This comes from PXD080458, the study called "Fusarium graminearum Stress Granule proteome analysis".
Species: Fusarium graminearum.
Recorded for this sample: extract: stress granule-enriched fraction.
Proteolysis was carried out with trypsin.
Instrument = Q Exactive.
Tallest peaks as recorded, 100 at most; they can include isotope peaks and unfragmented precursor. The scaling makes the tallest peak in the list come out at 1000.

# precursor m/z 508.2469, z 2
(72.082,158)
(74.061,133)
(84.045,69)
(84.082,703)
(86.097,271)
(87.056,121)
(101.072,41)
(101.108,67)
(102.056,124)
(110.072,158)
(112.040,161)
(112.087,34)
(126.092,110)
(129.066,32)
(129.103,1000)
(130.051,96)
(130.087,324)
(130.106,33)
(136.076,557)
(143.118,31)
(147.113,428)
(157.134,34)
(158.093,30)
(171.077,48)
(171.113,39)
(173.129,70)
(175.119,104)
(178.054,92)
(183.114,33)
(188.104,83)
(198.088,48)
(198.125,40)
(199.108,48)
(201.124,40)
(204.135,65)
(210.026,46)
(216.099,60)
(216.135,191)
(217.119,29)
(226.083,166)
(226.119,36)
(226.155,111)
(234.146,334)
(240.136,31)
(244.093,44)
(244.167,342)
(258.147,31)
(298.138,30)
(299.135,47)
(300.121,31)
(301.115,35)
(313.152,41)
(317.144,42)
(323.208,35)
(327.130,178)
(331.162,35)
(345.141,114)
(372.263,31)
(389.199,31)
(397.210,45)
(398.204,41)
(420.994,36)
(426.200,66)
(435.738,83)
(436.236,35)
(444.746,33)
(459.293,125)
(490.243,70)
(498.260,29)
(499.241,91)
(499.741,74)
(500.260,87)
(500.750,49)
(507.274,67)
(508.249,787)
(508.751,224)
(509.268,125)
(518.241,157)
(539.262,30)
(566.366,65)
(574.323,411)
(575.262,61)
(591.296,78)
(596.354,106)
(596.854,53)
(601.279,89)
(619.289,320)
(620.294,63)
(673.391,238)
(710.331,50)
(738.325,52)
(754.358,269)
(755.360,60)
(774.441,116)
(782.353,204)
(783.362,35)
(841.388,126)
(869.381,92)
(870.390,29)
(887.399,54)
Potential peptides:
* RTMETYSK (99%)
Mods: none
Calculated mass: 1014.4804 Da
Mass error: -1.2 ppm
Share of listed intensity explained: 56%
Cleavages seen: 5 of 7
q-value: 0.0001
From protein: Replication factor C subunit 2 (FUG_LOCUS257669, A0A2H3G6U9)
Position in protein: 163-170
Assignments: 74.061 immonium T; 84.045 immonium E-H2O; 84.082 immonium K-NH3; 101.108 immonium K; 102.056 immonium E; 112.087 immonium R-NH3; 129.103 y1-H2O; 130.087 y1-NH3; 130.106 y1-H2O iso1; 136.076 immonium Y; 147.113 y1; 216.135 y2-H2O; 217.119 y2-NH3; 234.146 y2; 389.199 b3; 397.210 y3; 490.243 a4; 498.260 y4; 499.241 precursor-H2O++; 499.741 precursor-H2O++ iso1; 508.249 precursor++; 508.751 precursor++ iso1; 518.241 b4; 591.296 a5; 601.279 b5-H2O; 619.289 b5; 620.294 b5 iso1; 754.358 a6; 755.360 a6 iso1; 782.353 b6; 783.362 b6 iso1; 841.388 a7; 869.381 b7; 870.390 b7 iso1